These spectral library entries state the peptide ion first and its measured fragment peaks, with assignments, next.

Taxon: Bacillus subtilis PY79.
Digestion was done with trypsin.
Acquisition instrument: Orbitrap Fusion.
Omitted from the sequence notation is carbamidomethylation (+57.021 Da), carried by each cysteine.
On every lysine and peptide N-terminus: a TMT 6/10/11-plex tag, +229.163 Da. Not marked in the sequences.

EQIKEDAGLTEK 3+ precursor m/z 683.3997
110.072 | 6.4; 153.077 | 2.5; 176.160 | 3.7; 181.072 | 2.8;
188.160 | 3.2; 226.083 | 2.7; 230.171 | 24.9 "intact tag"; 235.120 | 2.3;
248.181 | 3.0; 259.268 | 100.0; 315.265 | 2.0; 331.219 | 2.9 "a1";
359.214 | 5.8 "b1"; 376.277 | 17.6 "y1"; 386.216 | 2.0; 475.345 | 3.6;
479.312 | 1.9 "b4^2+"; 487.273 | 7.5 "b2"; 499.300 | 2.0; 505.320 | 3.9 "y2";
572.363 | 2.3 "a3"; 576.394 | 3.9; 600.357 | 3.2 "b3"; 606.368 | 6.8 "y3";
627.359 | 2.3; 719.452 | 2.0 "y4"; 728.407 | 4.3; 772.378 | 3.2;
776.474 | 5.3 "y5"; 798.361 | 3.2; 799.485 | 2.7; 845.493 | 2.0 "y11^2+";
845.977 | 1.9; 847.511 | 13.0 "y6"; 871.439 | 1.8; 875.476 | 2.4;
928.527 | 3.2; 962.538 | 3.9 "y7"; 1043.554 | 9.4; 1058.666 | 2.4 "a5";
1086.649 | 4.2 "b5"; 1091.580 | 3.9 "y8"; 1114.589 | 2.3; 1129.702 | 2.6;
1171.612 | 2.1; 1201.684 | 33.0 "b6"; 1272.717 | 4.2 "b7"; 1284.699 | 2.5;
1290.707 | 2.1; 1329.740 | 10.5 "b8"; 1414.828 | 5.7 "a9"; 1442.820 | 5.4 "b9";
1448.843 | 3.9 "y9"; 1543.880 | 1.8 "b10"; 1561.923 | 3.4 "y10"; 1672.933 | 3.9 "b11";
1715.912 | 2.3; 1731.934 | 5.6; 1733.926 | 6.2; 1819.026 | 5.1;
1872.041 | 10.3; 1890.059 | 59.9; 2029.176 | 3.4; 2047.185 | 55.0
Chance of being right: 0.99

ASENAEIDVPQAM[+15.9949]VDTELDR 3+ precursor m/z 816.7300
102.055 | 7.3 "E immonium"; 115.086 | 8.3; 175.119 | 26.0 "y1"; 178.230 | 20.5;
197.129 | 3.4 "int. VP"; 226.119 | 22.0 "int. PQ"; 229.118 | 4.1 "int. ID"; 230.171 | 12.6 "intact tag";
239.154 | 3.3; 259.267 | 44.7; 273.120 | 3.6 "y2-17"; 273.213 | 3.7 "a1";
297.156 | 12.1 "int. PQA"; 301.208 | 7.2 "b1"; 340.151 | 3.0; 351.685 | 3.4;
388.240 | 8.4 "b2"; 395.241 | 5.8; 403.231 | 5.8 "y3"; 444.192 | 2.8 "int. PQAM[+15.9949]";
488.256 | 3.7; 489.290 | 3.6 "a3"; 517.283 | 22.1 "b3"; 532.273 | 4.0 "y4";
596.288 | 3.0; 603.333 | 4.3 "a4"; 631.327 | 50.1 "b4"; 633.323 | 35.4 "y5";
674.369 | 16.8 "a5"; 702.364 | 51.0 "b5"; 748.350 | 17.9 "y6"; 803.411 | 17.8 "a6";
814.379 | 6.9 "b6-17"; 818.419 | 3.1; 831.407 | 83.9 "b6"; 847.418 | 13.5 "y7";
888.449 | 3.5; 889.457 | 8.6; 902.414 | 4.7; 916.492 | 3.2 "a7";
930.454 | 16.9 "y8-64"; 944.489 | 6.4 "b7"; 994.454 | 3.0 "y8"; 1001.492 | 35.1 "y9-64";
1036.523 | 3.7; 1041.506 | 2.9 "b8-18"; 1042.496 | 6.3 "b8-17"; 1059.518 | 100.0 "b8";
1065.491 | 6.8 "y9"; 1112.531 | 5.3; 1129.555 | 6.5 "y10-64"; 1131.588 | 2.8;
1145.536 | 3.4; 1158.578 | 4.7 "b9"; 1159.593 | 4.9; 1166.573 | 6.5;
1193.567 | 3.1; 1226.604 | 62.5 "y11-64"; 1274.584 | 3.2; 1290.602 | 9.9 "y11";
1473.653 | 2.9; 1474.661 | 15.5; 1632.791 | 39.4; 1653.473 | 2.9
Chance of being right: 0.99

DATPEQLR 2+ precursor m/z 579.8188
101.071 | 5.5 "Q immonium"; 112.087 | 2.7 "R-17 immonium"; 115.087 | 2.6; 116.071 | 3.6;
156.114 | 3.5; 158.093 | 10.9 "y1-17"; 175.119 | 34.9 "y1"; 176.160 | 3.0;
188.160 | 4.7; 197.129 | 2.0; 199.108 | 4.7 "int. TP"; 214.155 | 2.0;
227.103 | 10.7 "int. PE"; 230.171 | 12.0 "intact tag"; 244.130 | 3.5; 248.181 | 2.8;
259.263 | 99.9; 271.177 | 6.0 "y2-17"; 273.213 | 7.8; 288.204 | 4.8 "y2";
298.667 | 3.1; 337.152 | 2.3 "int. PEQ-18"; 345.198 | 26.5 "b1"; 355.162 | 21.5 "int. PEQ";
372.193 | 2.3; 381.226 | 4.2; 382.210 | 3.3; 388.240 | 8.9 "a2";
398.252 | 2.7 "y3-18"; 399.236 | 3.6 "y3-17"; 416.235 | 21.7 "b2"; 416.264 | 16.5 "y3";
468.247 | 5.2 "int. PEQL"; 473.257 | 11.3; 473.294 | 2.0; 489.289 | 11.1 "a3";
499.273 | 10.5 "b3-18"; 517.284 | 69.3 "b3"; 582.325 | 2.3; 608.305 | 3.6;
625.333 | 15.9 "y5-17"; 642.359 | 22.3 "y5"; 699.373 | 4.2; 715.385 | 16.6 "a5";
725.376 | 1.8; 743.381 | 44.2 "b5"; 760.406 | 8.3; 770.418 | 13.9;
796.433 | 4.7 "y7-18"; 797.421 | 2.1 "y7-17"; 814.444 | 68.5 "y7"; 824.425 | 2.1;
827.410 | 2.4; 843.442 | 9.2 "a6"; 853.429 | 2.1 "b6-18"; 871.438 | 27.3 "b6";
912.447 | 2.8; 929.472 | 12.7; 956.478 | 11.0; 982.506 | 1.8;
983.484 | 16.4; 1000.503 | 100.0; 1114.608 | 15.1; 1139.622 | 6.4
Chance of being right: 0.99

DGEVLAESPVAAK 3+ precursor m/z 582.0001
101.071 | 3.8; 102.055 | 7.4 "E immonium"; 110.072 | 9.6; 120.081 | 4.5;
136.076 | 17.7; 157.098 | 3.8 "int. SP-28"; 159.092 | 8.6; 169.134 | 25.4 "int. PV-28";
173.093 | 2.8 "int. AE-28"; 175.119 | 2.4; 176.160 | 3.4; 178.134 | 11.9;
179.082 | 3.4; 185.093 | 3.8 "int. SP"; 197.129 | 9.9 "int. PV"; 199.072 | 4.5;
201.088 | 7.5 "int. AE"; 214.156 | 9.6; 230.171 | 27.1 "intact tag"; 242.151 | 2.4 "int. VAA";
248.182 | 2.6; 259.123 | 3.2; 259.267 | 73.5; 267.110 | 2.4;
268.166 | 4.8 "int. PVA"; 270.109 | 5.8; 284.161 | 2.8 "int. SPV"; 313.245 | 3.4;
321.157 | 2.4; 345.198 | 4.9 "b1"; 376.277 | 50.0 "y1"; 447.314 | 55.4 "y2";
472.206 | 2.4; 477.325 | 14.7; 489.361 | 3.0; 503.268 | 6.8 "a3";
505.320 | 4.1; 518.352 | 90.0 "y3"; 531.263 | 48.3 "b3"; 560.399 | 6.2;
602.337 | 14.3 "a4"; 617.420 | 29.2 "y4"; 630.332 | 100.0 "b4"; 659.468 | 3.4;
663.405 | 4.4; 707.277 | 4.5; 714.473 | 47.1 "y5"; 715.420 | 8.8 "a5";
738.353 | 2.6; 743.416 | 90.5 "b5"; 764.453 | 2.8; 786.458 | 4.0 "a6";
788.510 | 3.7; 801.506 | 8.2 "y6"; 814.453 | 53.6 "b6"; 818.278 | 2.6;
858.489 | 2.5; 915.501 | 6.4 "a7"; 926.522 | 2.4; 943.495 | 27.4 "b7";
1002.533 | 5.1 "a8"; 1005.544 | 9.4; 1012.517 | 21.2 "b8-18"; 1030.527 | 15.0 "b8"
Chance of being right: 0.99

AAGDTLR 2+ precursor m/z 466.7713
110.071 | 23.0; 112.087 | 4.8 "R-17 immonium"; 115.087 | 7.1; 116.071 | 5.7;
136.076 | 18.0; 158.093 | 12.9 "y1-17"; 173.092 | 5.6; 175.119 | 54.6 "y1";
176.160 | 5.1; 179.082 | 4.3; 187.144 | 6.5; 188.160 | 5.7;
225.099 | 4.5; 230.171 | 49.3 "intact tag"; 244.130 | 4.6 "y4-17^2+"; 248.181 | 5.4;
257.268 | 80.3; 259.262 | 100.0; 259.274 | 76.9; 267.110 | 5.1;
271.177 | 5.6 "y2-17"; 273.213 | 6.7 "a1"; 288.204 | 5.8 "y2"; 301.208 | 9.5 "b1";
304.162 | 13.0; 310.116 | 4.2; 345.225 | 6.5; 372.246 | 8.3 "b2";
376.277 | 41.2; 389.252 | 44.7 "y3"; 429.267 | 10.5 "b3"; 447.314 | 12.9;
459.314 | 10.3; 462.215 | 4.2; 472.273 | 6.8; 472.310 | 5.4;
475.346 | 5.2; 487.310 | 10.3; 497.285 | 4.7; 504.336 | 14.6;
507.197 | 4.4; 525.207 | 7.3; 544.295 | 77.2 "b4"; 555.310 | 5.4;
561.295 | 5.0; 573.321 | 13.2; 598.334 | 6.0; 601.316 | 7.1;
601.390 | 5.8; 617.347 | 9.4 "a5"; 627.332 | 7.8 "b5-18"; 629.385 | 4.3;
632.339 | 10.3 "y6"; 645.343 | 40.7 "b5"; 672.390 | 4.4; 681.359 | 9.4;
703.376 | 11.1; 730.432 | 4.2; 738.343 | 4.9; 757.389 | 22.2;
774.408 | 76.3; 888.529 | 5.3; 1145.797 | 8.5; 1239.604 | 4.3
Chance of being right: 0.99

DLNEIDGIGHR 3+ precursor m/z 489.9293
102.055 | 6.3 "E immonium"; 106.050 | 7.3; 110.071 | 2.5 "H immonium"; 132.081 | 4.3;
145.061 | 3.0; 159.092 | 63.2; 173.056 | 6.3; 175.119 | 9.8 "y1";
176.160 | 5.1; 187.087 | 9.5; 195.088 | 2.9; 230.078 | 8.0;
230.171 | 40.8 "intact tag"; 231.113 | 2.8; 248.181 | 3.4; 259.264 | 100.0;
275.103 | 8.3; 301.244 | 7.2; 315.167 | 3.0; 317.200 | 5.9 "a1";
329.239 | 12.1; 332.194 | 4.7; 345.198 | 15.1 "b1"; 352.174 | 3.1 "y3-17";
369.200 | 11.7 "y3"; 376.277 | 36.2; 386.261 | 3.5; 430.288 | 9.3 "a2";
433.298 | 3.3; 458.283 | 31.7 "b2"; 472.310 | 7.8; 473.293 | 53.0;
475.309 | 3.3; 482.285 | 4.0 "y4"; 515.304 | 18.9; 522.280 | 2.9 "y5-17";
523.346 | 17.5; 533.318 | 2.4; 539.307 | 30.7 "y5"; 544.331 | 7.2 "a3";
558.347 | 2.7; 572.326 | 41.9 "b3"; 584.326 | 5.7; 630.332 | 39.6;
634.378 | 8.8; 636.324 | 3.0 "y6-18"; 637.309 | 7.7 "y6-17"; 643.364 | 2.5;
651.405 | 14.3; 654.334 | 45.2 "y6"; 659.359 | 38.5; 665.374 | 6.2;
673.374 | 24.0 "a4"; 684.344 | 5.0 "b4-17"; 687.354 | 81.4; 701.369 | 44.0 "b4";
751.421 | 4.1; 767.419 | 6.2 "y7"; 807.496 | 2.8; 809.416 | 4.8;
827.427 | 14.0; 831.408 | 4.5; 845.439 | 16.7; 873.433 | 5.5
Chance of being right: 0.99